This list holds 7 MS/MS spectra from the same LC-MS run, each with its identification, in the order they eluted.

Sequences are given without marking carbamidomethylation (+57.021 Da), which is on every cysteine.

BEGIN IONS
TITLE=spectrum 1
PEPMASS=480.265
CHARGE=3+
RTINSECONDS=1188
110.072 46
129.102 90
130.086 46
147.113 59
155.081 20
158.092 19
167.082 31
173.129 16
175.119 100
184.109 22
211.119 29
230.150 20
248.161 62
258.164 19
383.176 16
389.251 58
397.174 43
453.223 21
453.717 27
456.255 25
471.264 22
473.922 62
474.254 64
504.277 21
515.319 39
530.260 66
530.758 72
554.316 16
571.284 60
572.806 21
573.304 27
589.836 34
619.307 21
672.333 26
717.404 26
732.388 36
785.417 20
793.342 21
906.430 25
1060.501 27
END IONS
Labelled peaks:
147.113,y1+
248.161,y2+
515.319,y5+
258.164,y5++
554.316,y10++
589.836,y11++
129.102,y1-H2O+
130.086,y1-NH3+
230.150,y2-H2O+
793.342,b7-NH3+
397.174,b7-NH3++
906.430,b8-NH3+
453.223,b8-H2O++
453.717,b8-NH3++
1060.501,b10-NH3+
530.260,b10-H2O++
530.758,b10-NH3++
473.922,p-H2O+++
474.254,p-NH3+++
155.081,int(PG)
456.255,int(RGEL)
110.072,Imm-H
Best candidate: QMAHRGELPGITK as its M+1 isotope - 85%; none of these - 15%
Modified residues: none
Explained intensity: 61%

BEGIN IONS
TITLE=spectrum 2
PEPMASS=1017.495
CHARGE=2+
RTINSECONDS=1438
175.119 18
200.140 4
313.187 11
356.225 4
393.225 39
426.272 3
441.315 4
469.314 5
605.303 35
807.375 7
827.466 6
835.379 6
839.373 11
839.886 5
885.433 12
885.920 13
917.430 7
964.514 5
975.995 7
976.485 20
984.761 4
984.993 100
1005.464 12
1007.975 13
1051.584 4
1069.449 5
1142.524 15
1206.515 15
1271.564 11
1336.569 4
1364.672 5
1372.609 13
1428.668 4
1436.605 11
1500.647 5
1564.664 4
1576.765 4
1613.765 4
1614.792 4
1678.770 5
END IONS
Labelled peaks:
175.119,y1+
393.225,y3+
605.303,y5+
835.379,y7+
1069.449,y9+
1206.515,y10+
1436.605,y12+
1564.664,y13+
839.373,y14++
917.430,y16++
200.140,b2+
356.225,b4+
469.314,b5+
827.466,b8+
964.514,b9+
1428.668,b13+
1005.464,y9-CH4SO+
1142.524,y10-CH4SO+
1271.564,y11-CH4SO+
1372.609,y12-CH4SO+
807.375,y14-CH4SO++
1364.672,b13-CH4SO+
441.315,a5+
984.993,p-CH4SO++
1007.975,p-H2O++
Best candidate: AKGVLQTEHSM[+15.9949]TEPDAFR as its M+1 isotope - 99%
Modified residues: oxidation on M11
Explained intensity: 78%

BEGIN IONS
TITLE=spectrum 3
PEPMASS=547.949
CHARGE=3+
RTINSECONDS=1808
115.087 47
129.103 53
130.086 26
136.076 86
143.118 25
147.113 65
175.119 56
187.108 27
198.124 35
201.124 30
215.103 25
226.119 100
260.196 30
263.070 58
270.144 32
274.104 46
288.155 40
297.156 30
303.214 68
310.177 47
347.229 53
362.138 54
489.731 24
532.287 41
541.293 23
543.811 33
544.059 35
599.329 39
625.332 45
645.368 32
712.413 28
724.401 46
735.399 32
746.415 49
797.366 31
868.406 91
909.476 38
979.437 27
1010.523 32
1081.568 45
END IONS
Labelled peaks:
175.119,y1+
303.214,y2+
532.287,y4+
645.368,y5+
746.415,y6+
909.476,y7+
1010.523,y8+
1081.568,y9+
215.103,b2+
362.138,b3+
187.108,a2+
136.076,Imm-Y
Best candidate: VDM[+15.9949]VVATYTINDKR as its M+1 isotope - 99%
Modified residues: oxidation on M3
Explained intensity: 32%

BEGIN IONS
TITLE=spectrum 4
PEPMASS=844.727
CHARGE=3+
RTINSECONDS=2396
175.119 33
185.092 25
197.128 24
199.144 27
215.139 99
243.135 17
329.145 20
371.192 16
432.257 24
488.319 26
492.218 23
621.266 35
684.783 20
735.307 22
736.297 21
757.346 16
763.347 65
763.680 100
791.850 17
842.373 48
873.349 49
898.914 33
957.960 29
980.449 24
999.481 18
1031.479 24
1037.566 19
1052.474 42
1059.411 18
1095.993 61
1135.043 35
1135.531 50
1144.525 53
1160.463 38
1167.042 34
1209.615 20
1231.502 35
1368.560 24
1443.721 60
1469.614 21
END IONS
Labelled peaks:
175.119,y1+
492.218,y4+
621.266,y5+
736.297,y6+
873.349,y7+
1059.411,y9+
1160.463,y10+
1231.502,y11+
1368.560,y12+
684.783,y12++
1469.614,y13+
735.307,y13++
791.850,y14++
842.373,y15++
898.914,y16++
980.449,y17++
1052.474,y19++
1095.993,y20++
1144.525,y21++
763.347,y21+++
243.135,b2+
215.139,a2+
185.092,int(PS)
329.145,int(PSGS)
763.680,y21+++ M+1
Best candidate: ELPSGSYLTLTHATADHDEGMER as its M+2 isotope - 99%
Modified residues: none
Explained intensity: 69%

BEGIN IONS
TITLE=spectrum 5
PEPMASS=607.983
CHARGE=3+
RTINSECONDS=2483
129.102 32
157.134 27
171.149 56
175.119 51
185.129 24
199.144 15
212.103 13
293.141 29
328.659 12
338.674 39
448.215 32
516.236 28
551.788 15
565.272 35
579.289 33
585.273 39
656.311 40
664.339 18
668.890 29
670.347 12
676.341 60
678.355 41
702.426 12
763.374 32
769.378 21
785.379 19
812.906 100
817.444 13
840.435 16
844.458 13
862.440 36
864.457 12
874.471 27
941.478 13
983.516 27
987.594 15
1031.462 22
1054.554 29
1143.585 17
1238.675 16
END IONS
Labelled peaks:
175.119,y1+
579.289,y5+
676.341,y6+
338.674,y6++
763.374,y7+
862.440,y8+
1143.585,y11+
185.129,b2+
565.272,b6+
678.355,b7+
941.478,b10-H2O+
157.134,a2+
Best candidate: LADAGHLPPSVSPGEFAR as its M+1 isotope - 90%
Modified residues: none
Explained intensity: 36%

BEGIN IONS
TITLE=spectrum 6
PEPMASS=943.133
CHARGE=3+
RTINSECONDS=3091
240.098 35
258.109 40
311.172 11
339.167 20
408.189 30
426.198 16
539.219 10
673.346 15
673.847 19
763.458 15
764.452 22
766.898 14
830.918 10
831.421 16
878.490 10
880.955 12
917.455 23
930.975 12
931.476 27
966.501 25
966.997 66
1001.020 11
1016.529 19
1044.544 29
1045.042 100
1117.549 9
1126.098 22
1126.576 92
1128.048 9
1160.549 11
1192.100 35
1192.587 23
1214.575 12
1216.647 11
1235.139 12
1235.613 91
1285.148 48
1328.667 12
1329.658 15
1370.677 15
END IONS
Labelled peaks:
763.458,y6+
878.490,y7+
673.346,y12++
830.918,y15++
930.975,y17++
966.501,y18++
1044.544,y20++
258.109,b2+
1328.667,y12-NH3+
1117.549,y21-NH3++
240.098,b2-H2O+
339.167,b3-H2O+
426.198,b4-H2O+
673.847,y12++ M+1
831.421,y15++ M+1
931.476,y17++ M+1
966.997,y18++ M+1
1045.042,y20++ M+1
Best candidate: EQVSMYGVATVESVPTGPDDRYGIVR as its M+2 isotope - 90%
Modified residues: none
Explained intensity: 46%

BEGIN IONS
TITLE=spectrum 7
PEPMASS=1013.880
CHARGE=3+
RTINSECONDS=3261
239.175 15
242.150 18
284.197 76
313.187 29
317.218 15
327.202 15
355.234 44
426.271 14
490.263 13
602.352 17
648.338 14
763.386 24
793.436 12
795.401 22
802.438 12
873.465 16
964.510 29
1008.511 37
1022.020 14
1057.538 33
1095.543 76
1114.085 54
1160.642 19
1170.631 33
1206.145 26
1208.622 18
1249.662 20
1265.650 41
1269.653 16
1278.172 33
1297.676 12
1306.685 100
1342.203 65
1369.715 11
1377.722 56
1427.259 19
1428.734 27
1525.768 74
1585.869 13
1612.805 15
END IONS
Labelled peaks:
317.218,y3+
602.352,y6+
802.438,y8+
873.465,y9+
1585.869,y15+
793.436,y15++
964.510,y18++
1022.020,y19++
1057.538,y20++
1114.085,y21++
1170.631,y22++
1206.145,y23++
1249.662,y24++
1278.172,y25++
1306.685,y26++
1342.203,y27++
1377.722,y28++
1427.259,y29++
284.197,b3+
355.234,b4+
426.271,b5+
1269.653,y25-NH3++
1297.676,y26-H2O++
242.150,int(VAA)
Best candidate: AIVAAGGSAIIADLNDERGEKLAAELGDAVK as its M+2 isotope - 99%
Modified residues: none
Explained intensity: 62%

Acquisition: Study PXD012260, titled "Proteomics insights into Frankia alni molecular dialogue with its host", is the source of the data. Material from Frankia alni ACN14a was analysed. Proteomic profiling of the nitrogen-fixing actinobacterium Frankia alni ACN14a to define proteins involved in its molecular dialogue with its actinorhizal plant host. Recorded for this sample: strain: ACN14a. Digested with trypsin. Which instrument? Q Exactive.